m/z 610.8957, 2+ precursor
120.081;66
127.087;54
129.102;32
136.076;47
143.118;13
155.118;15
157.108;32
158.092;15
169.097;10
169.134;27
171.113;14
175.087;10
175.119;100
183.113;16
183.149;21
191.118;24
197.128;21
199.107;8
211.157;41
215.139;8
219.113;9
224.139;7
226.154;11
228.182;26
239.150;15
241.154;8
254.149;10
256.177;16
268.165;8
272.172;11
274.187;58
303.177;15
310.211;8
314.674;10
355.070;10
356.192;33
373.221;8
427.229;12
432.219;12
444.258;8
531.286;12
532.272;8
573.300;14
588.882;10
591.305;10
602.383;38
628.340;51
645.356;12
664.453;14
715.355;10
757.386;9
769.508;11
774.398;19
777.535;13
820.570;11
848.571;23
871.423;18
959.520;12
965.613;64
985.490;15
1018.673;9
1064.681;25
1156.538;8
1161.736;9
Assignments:
y(1): 175.119
y(3): 373.221
y(4): 444.258
y(9): 965.613
y(10): 1064.681
b(2): 256.177
b(6): 664.453
b(7): 777.535
b(8): 848.571
y(1)-H2O: 157.108
y(1)-NH3: 158.092
y(3)-NH3: 356.192
y(4)-NH3: 427.229
b(2)-NH3: 239.150
b(5)-H2O(2+): 274.187
a(2): 228.182
parent-NH3(2+): 602.383
int PVL: 310.211
Best hit: RVPVLVIAPTR (very high, 99%)
Theoretical neutral mass: 1219.7765 Da; Bond coverage: 6 of 10; Species: Salpingoeca rosetta; Precursor neutral mass: 1219.777 Da; Residues whose order the peaks leave open: P3-V6, P9-T10

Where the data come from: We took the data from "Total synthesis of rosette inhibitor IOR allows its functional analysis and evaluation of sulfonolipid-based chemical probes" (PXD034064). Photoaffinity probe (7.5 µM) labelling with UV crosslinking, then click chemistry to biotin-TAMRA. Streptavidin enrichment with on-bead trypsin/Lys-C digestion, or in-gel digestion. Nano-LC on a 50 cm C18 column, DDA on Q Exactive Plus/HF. The digest was prepared with trypsin.